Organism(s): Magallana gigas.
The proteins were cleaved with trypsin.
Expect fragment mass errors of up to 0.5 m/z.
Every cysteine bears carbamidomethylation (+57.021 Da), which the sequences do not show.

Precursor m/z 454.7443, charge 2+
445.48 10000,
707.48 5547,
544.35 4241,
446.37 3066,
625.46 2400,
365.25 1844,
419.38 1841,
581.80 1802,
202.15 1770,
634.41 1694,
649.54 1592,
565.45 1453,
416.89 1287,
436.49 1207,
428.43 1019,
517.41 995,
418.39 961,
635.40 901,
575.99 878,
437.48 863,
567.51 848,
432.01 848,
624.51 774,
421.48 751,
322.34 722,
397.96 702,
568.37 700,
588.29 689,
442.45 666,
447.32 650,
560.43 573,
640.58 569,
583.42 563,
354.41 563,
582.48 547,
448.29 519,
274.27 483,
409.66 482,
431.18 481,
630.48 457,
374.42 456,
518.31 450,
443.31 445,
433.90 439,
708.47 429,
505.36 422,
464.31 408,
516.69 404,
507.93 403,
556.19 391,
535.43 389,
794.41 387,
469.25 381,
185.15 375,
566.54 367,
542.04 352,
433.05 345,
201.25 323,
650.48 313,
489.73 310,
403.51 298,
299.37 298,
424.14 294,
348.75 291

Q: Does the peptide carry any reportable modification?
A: None to report.

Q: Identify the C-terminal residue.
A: Lysine, symbol K.

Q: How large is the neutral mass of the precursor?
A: Mass (neutral) 907.474 Da, computed as (m/z − 1.00728) × 2.

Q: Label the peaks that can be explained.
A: 374.42 [y3], 445.48 [y4], 544.35 [y5], 707.48 [y6], 202.15 [b2], 365.25 [b3], 464.31 [b4], 535.43 [b5], 185.15 [b2-NH3], 517.41 [b5-H2O], 446.37 [y4 isotope], 708.47 [y6 isotope]

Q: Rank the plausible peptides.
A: SNYVANLK [0.99]